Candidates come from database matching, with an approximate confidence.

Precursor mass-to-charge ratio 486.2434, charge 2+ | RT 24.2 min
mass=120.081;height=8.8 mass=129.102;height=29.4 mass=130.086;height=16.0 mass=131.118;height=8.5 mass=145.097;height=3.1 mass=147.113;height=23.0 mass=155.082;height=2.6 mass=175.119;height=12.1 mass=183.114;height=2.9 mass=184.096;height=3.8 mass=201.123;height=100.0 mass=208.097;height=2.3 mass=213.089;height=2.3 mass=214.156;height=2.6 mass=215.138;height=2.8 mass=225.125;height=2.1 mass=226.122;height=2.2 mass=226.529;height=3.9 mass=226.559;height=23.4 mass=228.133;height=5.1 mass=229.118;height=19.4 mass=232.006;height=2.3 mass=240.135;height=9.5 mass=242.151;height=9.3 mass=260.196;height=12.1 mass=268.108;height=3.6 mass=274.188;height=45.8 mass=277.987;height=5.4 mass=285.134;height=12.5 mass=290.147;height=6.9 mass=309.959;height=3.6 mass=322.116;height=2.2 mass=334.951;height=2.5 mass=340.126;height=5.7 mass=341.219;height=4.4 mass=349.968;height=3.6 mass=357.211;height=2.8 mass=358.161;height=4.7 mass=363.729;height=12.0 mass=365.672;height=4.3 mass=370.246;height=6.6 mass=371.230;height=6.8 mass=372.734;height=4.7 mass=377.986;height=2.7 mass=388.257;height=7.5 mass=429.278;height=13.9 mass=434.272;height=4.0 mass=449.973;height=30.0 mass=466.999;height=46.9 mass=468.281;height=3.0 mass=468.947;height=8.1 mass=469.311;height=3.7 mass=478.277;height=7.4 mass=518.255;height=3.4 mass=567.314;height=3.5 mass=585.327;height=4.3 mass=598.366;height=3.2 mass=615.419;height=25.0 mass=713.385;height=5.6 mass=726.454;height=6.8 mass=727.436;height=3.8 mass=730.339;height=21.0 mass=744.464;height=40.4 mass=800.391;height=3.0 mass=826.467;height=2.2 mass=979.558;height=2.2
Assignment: LQPDIDDR, 90%
Mods: none | Formula: C40H66N12O16 | Monoisotopic mass: 970.4720 Da | Backbone bonds with an ion: 5 of 7 | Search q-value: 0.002 | Residues whose order the peaks leave open: L1-Q2, P3-D4
Fragment assignments: 175.119: y1 | 214.156: a2 | 225.125: b2-NH3 | 242.151: b2 | 290.147: y2 | 365.672: y6++ | 518.255: y4 | 567.314: b5 | 730.339: y6

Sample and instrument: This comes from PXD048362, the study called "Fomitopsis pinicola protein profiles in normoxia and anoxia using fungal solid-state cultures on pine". Organism(s): Fomitopsis pinicola. Proteins were proteolysed with trypsin. Instrument of acquisition: Orbitrap Exploris 480.